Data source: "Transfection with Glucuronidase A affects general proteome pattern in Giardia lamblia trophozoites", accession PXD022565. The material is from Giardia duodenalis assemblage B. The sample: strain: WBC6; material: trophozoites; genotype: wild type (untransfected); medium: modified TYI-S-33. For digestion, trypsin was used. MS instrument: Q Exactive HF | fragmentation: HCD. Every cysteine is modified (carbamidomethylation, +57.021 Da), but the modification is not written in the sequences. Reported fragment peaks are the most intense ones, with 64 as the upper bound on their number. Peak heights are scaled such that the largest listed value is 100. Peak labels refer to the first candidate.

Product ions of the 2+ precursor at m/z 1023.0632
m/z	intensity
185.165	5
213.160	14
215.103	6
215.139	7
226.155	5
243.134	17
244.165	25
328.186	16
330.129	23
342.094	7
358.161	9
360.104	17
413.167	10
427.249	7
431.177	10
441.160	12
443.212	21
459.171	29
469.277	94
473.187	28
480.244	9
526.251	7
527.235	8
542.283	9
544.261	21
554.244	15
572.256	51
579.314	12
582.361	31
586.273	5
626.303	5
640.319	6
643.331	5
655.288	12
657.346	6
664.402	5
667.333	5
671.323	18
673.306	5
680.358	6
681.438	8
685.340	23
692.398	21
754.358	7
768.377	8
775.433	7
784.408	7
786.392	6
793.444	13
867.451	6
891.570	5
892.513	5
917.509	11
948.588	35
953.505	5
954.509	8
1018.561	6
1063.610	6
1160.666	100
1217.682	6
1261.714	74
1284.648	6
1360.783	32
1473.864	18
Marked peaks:
244.17 y2 +PK
469.28 y5 +PGA
582.36 y6 +L
891.57 y9 +PIV
948.59 y10 +G
1063.61 y11 +D
1160.67 y12 +P
1261.71 y13 +T
1360.78 y14 +V
1473.86 y15 +L
243.13 b2 +IE
358.16 b3 +D
473.19 b4 +D
572.26 b5 +V
685.34 b6 +L
784.41 b7 +V
226.16 y2-H2O
664.40 y7-NH3
554.24 b5-H2O
667.33 b6-H2O
867.45 b8-H2O
215.14 a2
544.26 a5
657.35 a6
185.17 int. VL-CO
213.16 int. VL
215.10 int. DV
328.19 int. DVL
330.13 int. DDV
342.09 int. EDD-H2O
360.10 int. EDD
443.21 int. DDVL
459.17 int. EDDV
480.24 int. PDGPI
579.31 int. PDGPIV
Assignment: IEDDVLVTPDGPIVLPGAPK (prob. 99%)
Mods: none | Elemental formula: C93H153N21O30 | Share of listed intensity explained: 77% | Cleavages seen: 13 of 19 | Measured neutral mass: 2044.112 Da | Order taken from the database: I1-E2, P12-V14, P16-A18, P19-K20